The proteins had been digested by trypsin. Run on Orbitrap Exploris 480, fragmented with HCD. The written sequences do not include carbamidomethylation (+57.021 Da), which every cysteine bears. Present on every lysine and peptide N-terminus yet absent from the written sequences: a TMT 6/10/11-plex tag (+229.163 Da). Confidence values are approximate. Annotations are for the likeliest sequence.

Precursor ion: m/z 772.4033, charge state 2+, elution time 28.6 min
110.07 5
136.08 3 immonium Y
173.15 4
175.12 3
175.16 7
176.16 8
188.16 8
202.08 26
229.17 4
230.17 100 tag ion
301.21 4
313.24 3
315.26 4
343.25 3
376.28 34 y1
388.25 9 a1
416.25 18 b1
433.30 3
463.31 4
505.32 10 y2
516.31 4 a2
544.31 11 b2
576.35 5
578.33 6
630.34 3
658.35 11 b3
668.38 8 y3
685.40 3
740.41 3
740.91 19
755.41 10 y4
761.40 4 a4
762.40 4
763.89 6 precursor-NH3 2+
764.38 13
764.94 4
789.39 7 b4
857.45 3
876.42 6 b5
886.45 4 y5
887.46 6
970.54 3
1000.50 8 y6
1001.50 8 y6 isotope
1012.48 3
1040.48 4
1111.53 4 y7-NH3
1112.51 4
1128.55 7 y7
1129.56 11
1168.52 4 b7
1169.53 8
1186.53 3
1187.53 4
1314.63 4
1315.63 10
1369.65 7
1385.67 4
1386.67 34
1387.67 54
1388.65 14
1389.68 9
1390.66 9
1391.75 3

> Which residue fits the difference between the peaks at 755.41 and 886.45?
The spacing of 131.04 matches methionine (M), whose residue mass is 131.04.

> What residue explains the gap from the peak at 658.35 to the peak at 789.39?
With a residue mass of 131.04, methionine (M) matches the gap of 131.04.

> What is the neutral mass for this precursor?
The neutral mass is 1542.792 Da, from (m/z − 1.00728) × 2.

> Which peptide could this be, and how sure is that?
WQNMSYEK, secure, 99%